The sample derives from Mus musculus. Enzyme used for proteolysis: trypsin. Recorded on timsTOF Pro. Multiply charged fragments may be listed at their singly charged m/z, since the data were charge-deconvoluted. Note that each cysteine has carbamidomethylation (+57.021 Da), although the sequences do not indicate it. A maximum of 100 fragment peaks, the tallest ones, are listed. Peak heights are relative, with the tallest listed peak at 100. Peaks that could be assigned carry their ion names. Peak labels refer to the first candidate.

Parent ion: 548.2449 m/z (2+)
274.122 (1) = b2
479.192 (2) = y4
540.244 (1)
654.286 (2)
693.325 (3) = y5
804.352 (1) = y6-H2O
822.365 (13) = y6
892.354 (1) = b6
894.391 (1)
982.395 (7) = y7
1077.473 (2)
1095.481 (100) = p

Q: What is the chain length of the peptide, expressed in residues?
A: 8 residues in total.

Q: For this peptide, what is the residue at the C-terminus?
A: Lysine, written K.

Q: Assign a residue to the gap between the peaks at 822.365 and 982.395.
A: The gap equals 160.030 and corresponds to cysteine (C) with carbamidomethylation, which has a residue mass of 160.031.

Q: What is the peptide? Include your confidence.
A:
1. LCEK(hib)CDGK, 90%

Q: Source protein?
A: PHD finger-like domain-containing protein 5A (Phf5a, P83870), residues 22 to 29.